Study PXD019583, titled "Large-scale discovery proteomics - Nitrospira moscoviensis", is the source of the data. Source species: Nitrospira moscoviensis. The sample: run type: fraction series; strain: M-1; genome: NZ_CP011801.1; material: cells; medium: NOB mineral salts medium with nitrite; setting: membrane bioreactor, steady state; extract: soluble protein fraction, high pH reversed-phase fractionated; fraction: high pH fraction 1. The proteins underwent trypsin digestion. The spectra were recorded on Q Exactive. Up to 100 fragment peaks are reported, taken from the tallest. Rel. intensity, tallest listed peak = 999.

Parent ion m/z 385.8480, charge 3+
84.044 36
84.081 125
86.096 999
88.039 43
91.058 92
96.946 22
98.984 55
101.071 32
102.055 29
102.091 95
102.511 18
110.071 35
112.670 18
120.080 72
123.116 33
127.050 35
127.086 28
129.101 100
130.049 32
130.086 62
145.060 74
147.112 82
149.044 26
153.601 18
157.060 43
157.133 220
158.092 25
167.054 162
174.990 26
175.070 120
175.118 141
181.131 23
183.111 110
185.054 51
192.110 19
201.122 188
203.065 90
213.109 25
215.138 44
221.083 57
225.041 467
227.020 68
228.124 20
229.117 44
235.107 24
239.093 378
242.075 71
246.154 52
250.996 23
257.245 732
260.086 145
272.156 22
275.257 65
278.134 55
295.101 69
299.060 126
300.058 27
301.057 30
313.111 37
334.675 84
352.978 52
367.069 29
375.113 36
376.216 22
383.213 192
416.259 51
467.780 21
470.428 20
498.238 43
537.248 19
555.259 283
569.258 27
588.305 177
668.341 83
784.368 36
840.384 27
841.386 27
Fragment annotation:
* 175.118 = y1
* 246.154 = y2
* 383.213 = y3
* 192.110 = y3^2
* 498.238 = y4
* 555.259 = y5
* 278.134 = y5^2
* 668.341 = y6
* 334.675 = y6^2
* 840.384 = y8
* 229.117 = b2
* 158.092 = y1-NH3
* 537.248 = y5-H2O
* 201.122 = a2
* 242.075 = DSG-H2O internal
* 260.086 = DSG internal
* 375.113 = DSGD internal
* 86.096 = immonium L/I
* 88.039 = immonium D
* 110.071 = immonium H
* 841.386 = y8 isotope
Putative peptide: LDSGDLGDHAR
Estimated probability: 99%
Theoretical neutral mass: 1154.5316 Da; Source protein: Nicotinate phosphoribosyltransferase (pncB, A0A0K2GH92); Location: 259-269; Measured neutral mass: 1154.522 Da; Order not fixed by the main ion series: L1-D2, G4-D5